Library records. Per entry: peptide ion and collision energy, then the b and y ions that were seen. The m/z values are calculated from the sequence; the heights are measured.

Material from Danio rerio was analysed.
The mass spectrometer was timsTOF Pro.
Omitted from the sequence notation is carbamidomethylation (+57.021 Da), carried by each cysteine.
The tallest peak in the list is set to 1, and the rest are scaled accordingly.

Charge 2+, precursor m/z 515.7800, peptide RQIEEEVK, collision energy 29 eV
246.181:0.76 [y2];
285.167:0.42 [b2];
398.251:0.67 [b3];
504.266:0.43 [y4];
527.294:0.62 [b4];
633.309:0.44 [y5];
656.336:1.00 [b5];
785.379:0.85 [b6];
884.447:0.55 [b7]

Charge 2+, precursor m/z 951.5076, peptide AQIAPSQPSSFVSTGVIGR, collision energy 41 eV
200.103:0.35 [b2];
232.140:0.07 [y2];
313.187:0.44 [b3];
345.224:0.39 [y3];
384.224:1.00 [b4];
481.277:0.32 [b5];
501.314:0.39 [y5];
568.309:0.56 [b6];
602.362:0.15 [y6];
689.394:0.19 [y7];
696.367:0.38 [b7];
788.462:0.19 [y8];
793.420:0.17 [b8];
880.452:0.10 [b9];
935.531:0.32 [y9];
967.484:0.24 [b10];
1022.563:0.06 [y10];
1109.595:0.19 [y11];
1114.553:0.19 [b11];
1206.648:0.20 [y12];
1213.621:0.24 [b12];
1334.706:0.06 [y13];
1421.738:0.14 [y14];
1518.791:0.15 [y15]

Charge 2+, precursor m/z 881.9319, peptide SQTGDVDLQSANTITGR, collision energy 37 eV
232.140:0.42 [y2];
333.188:0.42 [y3];
446.272:0.98 [y4];
489.194:0.38 [b5];
547.320:0.42 [y5];
588.262:0.87 [b6];
661.363:0.18 [y6];
819.432:0.33 [y8];
947.490:0.33 [y9];
1175.601:1.00 [y11]

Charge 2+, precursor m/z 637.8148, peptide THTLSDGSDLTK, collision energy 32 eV
239.114:0.39 [b2];
248.160:0.62 [y2];
340.162:0.41 [b3];
361.245:0.06 [y3];
453.246:0.36 [b4];
476.271:0.20 [y4];
540.278:0.22 [b5];
563.304:0.17 [y5];
620.325:0.75 [y6];
655.305:0.20 [b6];
712.326:0.21 [b7];
735.352:0.40 [y7];
799.358:0.05 [b8];
822.384:0.82 [y8];
914.385:0.30 [b9];
935.468:0.54 [y9];
1027.469:0.30 [b10];
1036.516:1.00 [y10];
1128.517:0.04 [b11]

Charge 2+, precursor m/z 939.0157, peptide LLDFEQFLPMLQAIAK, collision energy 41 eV
218.150:0.13 [y2];
227.175:0.12 [b2];
331.234:0.11 [y3];
342.202:0.28 [b3];
402.271:0.16 [y4];
489.271:0.15 [b4];
530.330:0.16 [y5];
618.313:0.35 [b5];
643.414:0.09 [y6];
746.372:0.13 [b6];
774.454:0.07 [y7];
871.507:1.00 [y8];
893.440:0.18 [b7];
984.591:0.34 [y9];
1006.524:0.15 [b8];
1103.577:0.05 [b9];
1131.659:0.16 [y10];
1259.718:0.06 [y11];
1388.761:0.10 [y12]

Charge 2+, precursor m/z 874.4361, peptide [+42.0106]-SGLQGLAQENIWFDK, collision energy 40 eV
262.140:0.19 [y2];
300.155:0.34 [b3];
409.208:0.30 [y3];
428.214:0.44 [b4];
485.235:1.00 [b5];
595.287:0.47 [y4];
598.320:0.31 [b6];
669.357:0.16 [b7];
708.372:0.10 [y5];
797.415:0.08 [b8];
822.414:0.12 [y6];
926.458:0.04 [b9];
951.457:0.06 [y7];
1040.501:0.06 [b10];
1079.516:0.04 [y8];
1150.553:0.01 [y9];
1153.585:0.03 [b11];
1263.637:0.03 [y10];
1320.658:0.12 [y11];
1339.664:0.01 [b12]

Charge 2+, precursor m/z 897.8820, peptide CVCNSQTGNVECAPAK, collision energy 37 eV
260.106:0.18 [b2];
315.203:1.00 [y3];
386.240:0.21 [y4];
420.137:0.44 [b3];
534.180:0.36 [b4];
546.270:0.49 [y5];
621.212:0.72 [b5];
675.313:0.20 [y6];
749.271:0.26 [b6];
774.381:0.25 [y7];
850.318:0.36 [b7];
888.424:0.27 [y8];
945.446:0.17 [y9];
1021.383:0.10 [b9];
1046.494:0.34 [y10];
1120.451:0.33 [b10];
1174.552:0.11 [y11];
1249.494:0.15 [b11];
1261.584:0.11 [y12];
1375.627:0.16 [y13];
1409.524:0.11 [b12];
1480.561:0.05 [b13]

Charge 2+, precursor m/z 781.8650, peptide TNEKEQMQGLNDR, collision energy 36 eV
216.098:0.60 [b2];
345.140:0.48 [b3];
404.189:0.54 [y3];
473.235:0.49 [b4];
517.273:0.52 [y4];
574.294:0.81 [y5];
602.278:0.50 [b5];
702.353:1.00 [y6];
730.337:0.31 [b6];
833.393:0.67 [y7];
861.377:0.25 [b7];
961.452:0.54 [y8];
989.436:0.13 [b8];
1090.495:0.43 [y9]

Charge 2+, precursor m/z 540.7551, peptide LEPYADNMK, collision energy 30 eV
243.134:0.16 [b2];
278.153:0.38 [y2];
392.196:0.35 [y3];
503.250:0.16 [b4];
507.223:0.08 [y4];
578.260:0.99 [y5];
741.324:0.75 [y6];
838.376:1.00 [y7];
934.398:0.07 [b8]

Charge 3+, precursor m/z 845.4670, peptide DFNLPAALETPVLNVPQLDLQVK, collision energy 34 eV
263.103:0.38 [b2];
377.146:0.28 [b3];
470.777:1.00 [y8 2+];
487.324:0.36 [y4];
490.230:0.67 [b4];
520.311:0.51 [y9 2+];
587.282:0.10 [b5];
658.320:0.34 [b6];
715.435:0.44 [y6];
729.357:0.24 [b7];
731.935:0.45 [y13 2+];
782.459:0.09 [y14 2+];
842.441:0.25 [b8];
843.493:0.30 [y7];
846.980:0.33 [y15 2+];
940.546:0.34 [y8];
971.483:0.18 [b9];
1023.086:0.32 [y19 2+];
1039.615:0.23 [y9];
1072.531:0.22 [b10];
1079.628:0.47 [y20 2+];
1153.658:0.09 [y10];
1169.584:0.21 [b11]

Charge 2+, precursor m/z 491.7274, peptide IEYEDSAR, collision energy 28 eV
243.134:0.78 [b2];
333.188:0.30 [y3];
448.215:0.30 [y4];
577.258:0.30 [y5];
650.267:0.12 [b5];
737.299:0.70 [b6];
740.321:1.00 [y6];
869.364:0.27 [y7]

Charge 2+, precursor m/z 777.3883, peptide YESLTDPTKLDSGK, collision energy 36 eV
291.166:0.11 [y3];
293.113:0.61 [b2];
380.145:0.43 [b3];
406.193:0.25 [y4];
493.229:0.16 [b4];
519.277:0.47 [y5];
594.277:0.30 [b5];
647.372:0.05 [y6];
709.304:0.28 [b6];
748.420:0.31 [y7];
845.473:1.00 [y8];
907.404:0.19 [b8];
960.500:0.41 [y9];
1035.499:0.10 [b9];
1061.547:0.41 [y10];
1148.583:0.10 [b10];
1174.631:0.24 [y11];
1261.663:0.20 [y12];
1263.610:0.06 [b11];
1390.706:0.11 [y13]

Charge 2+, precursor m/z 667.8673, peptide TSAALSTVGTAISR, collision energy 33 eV
260.124:0.17 [b3];
262.151:0.04 [y2];
331.161:0.38 [b4];
375.235:0.37 [y3];
444.245:0.26 [b5];
446.272:0.08 [y4];
531.277:0.23 [b6];
547.320:0.28 [y5];
604.341:1.00 [y6];
632.325:0.04 [b7];
703.410:0.47 [y7];
731.393:0.04 [b8];
788.415:0.23 [b9];
804.457:0.52 [y8];
889.463:0.04 [b10];
891.489:0.89 [y9];
960.500:0.08 [b11];
1004.573:0.22 [y10];
1075.611:0.18 [y11];
1146.648:0.15 [y12];
1160.616:0.10 [b13]

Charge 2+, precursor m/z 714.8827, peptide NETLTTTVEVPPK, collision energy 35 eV
244.093:0.12 [b2];
244.166:0.10 [y2];
341.218:1.00 [y3];
345.140:0.28 [b3];
440.287:0.29 [y4];
458.225:0.11 [b4];
559.272:0.04 [b5];
569.329:0.09 [y5];
660.320:0.13 [b6];
668.398:0.12 [y6];
761.368:0.49 [b7];
769.445:0.17 [y7];
870.493:0.30 [y8];
971.541:0.10 [y9];
989.479:0.05 [b9];
1084.625:0.06 [y10];
1088.547:0.04 [b10];
1185.672:0.12 [y11]